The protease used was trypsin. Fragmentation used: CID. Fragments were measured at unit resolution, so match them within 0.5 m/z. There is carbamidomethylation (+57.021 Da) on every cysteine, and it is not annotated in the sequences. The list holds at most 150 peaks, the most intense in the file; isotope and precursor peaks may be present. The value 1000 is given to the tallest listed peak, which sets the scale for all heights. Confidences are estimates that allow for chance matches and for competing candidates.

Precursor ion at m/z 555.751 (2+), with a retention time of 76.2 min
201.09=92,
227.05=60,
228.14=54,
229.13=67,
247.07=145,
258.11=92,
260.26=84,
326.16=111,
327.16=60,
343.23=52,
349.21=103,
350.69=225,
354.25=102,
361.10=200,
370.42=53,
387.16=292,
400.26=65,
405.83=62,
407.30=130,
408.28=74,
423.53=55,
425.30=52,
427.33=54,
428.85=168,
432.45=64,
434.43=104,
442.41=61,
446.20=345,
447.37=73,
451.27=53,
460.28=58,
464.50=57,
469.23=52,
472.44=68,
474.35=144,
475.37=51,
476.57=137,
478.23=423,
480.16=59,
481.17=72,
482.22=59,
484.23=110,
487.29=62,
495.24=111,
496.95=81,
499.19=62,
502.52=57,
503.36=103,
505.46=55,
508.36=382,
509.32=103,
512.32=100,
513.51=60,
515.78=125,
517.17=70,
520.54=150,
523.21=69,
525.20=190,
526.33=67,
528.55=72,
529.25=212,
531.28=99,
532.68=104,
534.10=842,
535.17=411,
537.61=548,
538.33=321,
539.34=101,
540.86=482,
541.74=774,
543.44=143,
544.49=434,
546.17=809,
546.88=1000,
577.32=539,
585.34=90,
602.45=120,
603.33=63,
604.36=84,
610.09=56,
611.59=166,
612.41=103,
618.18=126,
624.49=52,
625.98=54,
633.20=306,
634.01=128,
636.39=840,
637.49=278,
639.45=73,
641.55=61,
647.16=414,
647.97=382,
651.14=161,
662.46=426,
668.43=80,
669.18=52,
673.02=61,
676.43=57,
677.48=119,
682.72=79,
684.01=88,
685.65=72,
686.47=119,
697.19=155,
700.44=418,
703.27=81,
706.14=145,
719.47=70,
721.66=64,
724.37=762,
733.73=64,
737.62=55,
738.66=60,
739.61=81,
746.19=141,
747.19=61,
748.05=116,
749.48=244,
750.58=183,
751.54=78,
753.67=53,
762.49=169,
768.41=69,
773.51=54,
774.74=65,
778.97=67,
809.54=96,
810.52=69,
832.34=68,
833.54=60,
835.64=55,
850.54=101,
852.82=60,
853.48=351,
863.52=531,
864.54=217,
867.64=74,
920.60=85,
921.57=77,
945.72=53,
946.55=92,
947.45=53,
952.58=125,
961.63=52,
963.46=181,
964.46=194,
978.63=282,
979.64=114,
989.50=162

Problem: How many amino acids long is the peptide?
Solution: It has 9 residues.

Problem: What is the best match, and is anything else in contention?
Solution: (carb)-DVEFVEDSK, fairly confident

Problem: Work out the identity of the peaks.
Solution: 349.21 [y3 +DSK], 478.23 [y4 +E], 577.32 [y5 +V], 724.37 [y6 +F], 853.48 [y7 +E], 952.58 [y8 +V], 258.11 [b2 +(carb)-DV], 387.16 [b3 +E], 534.10 [b4 +F], 633.20 [b5 +V], 964.46 [b8 +EDS], 460.28 [y4-H2O], 546.88 [parent-H2O++], 634.01 [b5 isotope]